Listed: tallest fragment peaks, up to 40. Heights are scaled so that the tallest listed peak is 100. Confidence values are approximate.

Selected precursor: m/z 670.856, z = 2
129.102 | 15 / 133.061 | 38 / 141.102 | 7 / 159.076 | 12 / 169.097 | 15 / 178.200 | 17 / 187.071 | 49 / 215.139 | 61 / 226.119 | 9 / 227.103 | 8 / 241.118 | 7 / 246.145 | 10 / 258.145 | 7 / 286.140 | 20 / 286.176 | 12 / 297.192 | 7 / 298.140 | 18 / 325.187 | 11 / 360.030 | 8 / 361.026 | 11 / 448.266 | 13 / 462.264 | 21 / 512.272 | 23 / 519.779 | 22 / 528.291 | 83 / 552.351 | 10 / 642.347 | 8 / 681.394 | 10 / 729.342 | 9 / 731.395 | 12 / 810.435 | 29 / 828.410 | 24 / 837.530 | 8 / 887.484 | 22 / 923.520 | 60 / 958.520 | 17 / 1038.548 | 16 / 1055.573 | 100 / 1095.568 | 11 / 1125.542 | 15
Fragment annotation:
133.06 → y1
141.10 → internal PA-CO
159.08 → a2
169.10 → internal PA
187.07 → b2
226.12 → internal PAG
246.15 → y2
258.15 → a3
286.14 → b3
325.19 → internal VPAG
519.78 → y10-NH3 2+
528.29 → y10 2+
552.35 → internal PAGVKV
731.40 → y6
887.48 → y8
958.52 → y9
1038.55 → y10-NH3
1055.57 → y10
1095.57 → b11
Candidate sequences:
- DAVPAGVKVEEIN, 0.50
- DAVPAGVKVEELN, 0.50
The I/L forms fit the peaks equally well.
Neutral mass: 1339.697 Da

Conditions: Origin (species): Physcomitrium patens. Conditions of this sample: material: gametophore; extract: endogenous peptides. Sample preparation did not include digestion with a protease. Tandem mass spectra were obtained on Q Exactive HF by means of HCD fragmentation.